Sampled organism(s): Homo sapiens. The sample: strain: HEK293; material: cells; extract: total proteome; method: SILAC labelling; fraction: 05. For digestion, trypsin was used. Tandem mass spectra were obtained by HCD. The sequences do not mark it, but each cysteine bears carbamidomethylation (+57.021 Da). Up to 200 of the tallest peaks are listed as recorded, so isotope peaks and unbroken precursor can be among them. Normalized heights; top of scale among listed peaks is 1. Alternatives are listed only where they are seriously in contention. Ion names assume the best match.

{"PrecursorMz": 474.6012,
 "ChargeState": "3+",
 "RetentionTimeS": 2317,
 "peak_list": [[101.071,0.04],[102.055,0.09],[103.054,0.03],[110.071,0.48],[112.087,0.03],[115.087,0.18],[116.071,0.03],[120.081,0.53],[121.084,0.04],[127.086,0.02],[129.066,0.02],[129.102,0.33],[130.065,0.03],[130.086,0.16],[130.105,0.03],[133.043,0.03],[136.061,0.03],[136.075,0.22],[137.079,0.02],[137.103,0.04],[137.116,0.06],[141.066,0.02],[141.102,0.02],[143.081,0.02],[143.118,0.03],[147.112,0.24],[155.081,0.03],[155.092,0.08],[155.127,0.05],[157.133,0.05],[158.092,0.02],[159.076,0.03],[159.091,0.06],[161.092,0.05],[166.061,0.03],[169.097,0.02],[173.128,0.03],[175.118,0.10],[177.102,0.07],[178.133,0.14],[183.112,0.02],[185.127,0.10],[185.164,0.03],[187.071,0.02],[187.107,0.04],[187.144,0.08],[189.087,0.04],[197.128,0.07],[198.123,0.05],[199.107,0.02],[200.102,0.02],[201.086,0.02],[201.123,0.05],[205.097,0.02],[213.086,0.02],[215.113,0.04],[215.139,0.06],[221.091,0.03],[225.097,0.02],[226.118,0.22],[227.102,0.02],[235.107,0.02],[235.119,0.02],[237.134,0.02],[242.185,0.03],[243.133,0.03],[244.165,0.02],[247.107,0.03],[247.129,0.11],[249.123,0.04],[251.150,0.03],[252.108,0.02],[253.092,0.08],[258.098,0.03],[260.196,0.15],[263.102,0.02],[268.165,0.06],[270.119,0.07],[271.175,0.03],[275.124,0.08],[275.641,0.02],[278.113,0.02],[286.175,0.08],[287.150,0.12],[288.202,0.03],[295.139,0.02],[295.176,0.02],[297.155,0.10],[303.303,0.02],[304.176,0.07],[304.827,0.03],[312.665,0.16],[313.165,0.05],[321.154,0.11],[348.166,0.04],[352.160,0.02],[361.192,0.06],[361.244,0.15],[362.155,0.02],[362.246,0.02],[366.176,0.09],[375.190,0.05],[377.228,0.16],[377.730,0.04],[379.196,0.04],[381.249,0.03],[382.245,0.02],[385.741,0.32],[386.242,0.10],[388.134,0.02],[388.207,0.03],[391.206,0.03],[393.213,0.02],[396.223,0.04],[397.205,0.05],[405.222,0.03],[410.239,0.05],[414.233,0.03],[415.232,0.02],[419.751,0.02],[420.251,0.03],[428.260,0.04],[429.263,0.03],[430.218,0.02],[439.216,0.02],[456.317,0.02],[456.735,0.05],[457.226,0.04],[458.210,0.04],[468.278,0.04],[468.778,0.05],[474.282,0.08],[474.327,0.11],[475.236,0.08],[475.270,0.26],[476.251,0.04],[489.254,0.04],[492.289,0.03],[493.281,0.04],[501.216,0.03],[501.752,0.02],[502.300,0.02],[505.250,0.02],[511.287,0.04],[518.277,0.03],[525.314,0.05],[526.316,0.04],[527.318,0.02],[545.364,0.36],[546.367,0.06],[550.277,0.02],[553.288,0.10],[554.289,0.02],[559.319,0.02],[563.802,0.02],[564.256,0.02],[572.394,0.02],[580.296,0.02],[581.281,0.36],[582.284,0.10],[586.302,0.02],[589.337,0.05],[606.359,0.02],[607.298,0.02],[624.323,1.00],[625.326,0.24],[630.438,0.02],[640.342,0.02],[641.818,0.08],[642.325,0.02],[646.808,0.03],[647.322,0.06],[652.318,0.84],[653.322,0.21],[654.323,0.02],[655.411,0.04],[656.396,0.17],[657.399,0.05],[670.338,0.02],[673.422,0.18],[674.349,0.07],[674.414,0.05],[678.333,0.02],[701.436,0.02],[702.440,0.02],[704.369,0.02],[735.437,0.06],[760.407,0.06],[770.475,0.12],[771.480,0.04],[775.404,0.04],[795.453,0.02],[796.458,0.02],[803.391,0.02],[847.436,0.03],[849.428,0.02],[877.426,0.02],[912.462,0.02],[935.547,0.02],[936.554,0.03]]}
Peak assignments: imm Q 101.071 | imm R-NH3 112.087 | imm F 120.081 | imm F M+1 121.084 | y(1)-H2O 129.102 | y(1)-NH3 130.086 | y(1)-H2O M+1 130.105 | imm Y 136.075 | imm Y M+1 137.079 | y(1) 147.112 | int GAP 226.118 | y(2)-H2O 242.185 | y(2) 260.196 | int ALT-H2O 268.165 | int YGG 278.113 | int ALT 286.175 | b(2)-NH3 287.150 | int APQ 297.155 | b(2) 304.176 | y(3) 361.244 | y(3) M+1 362.246 | b(7)++ 375.190 | y(7)-NH3++ 377.228 | y(7)-NH3++ M+1 377.730 | y(7)++ 385.741 | y(7)++ M+1 386.242 | int PQAL 410.239 | int QALT 414.233 | b(8)++ 439.216 | y(4)-H2O 456.317 | int PQALT 511.287 | y(5) 545.364 | y(5) M+1 546.367 | a(5) 553.288 | a(5) M+1 554.289 | b(5)-NH3 564.256 | b(5) 581.281 | b(5) M+1 582.284 | a(6) 624.323 | a(6) M+1 625.326 | b(6) 652.318 | b(6) M+1 653.322 | b(6) M+2 654.323 | y(6)-H2O 655.411 | y(6)-NH3 656.396 | y(6)-NH3 M+1 657.399 | y(6) 673.422 | y(7) 770.475 | y(7) M+1 771.480 | b(8) 877.426
Match: FRYGGAPQALTLK, probability 99%
Modified residues: none | Backbone bonds with an ion: 8 of 12 | Protein: AP-2 complex subunit alpha-1 (AP2A1, O95782) | Organism: Homo sapiens | Precursor neutral mass: 1420.782 Da | Order not shown by the fragments: F1-R2, Y3-G5, A9-L10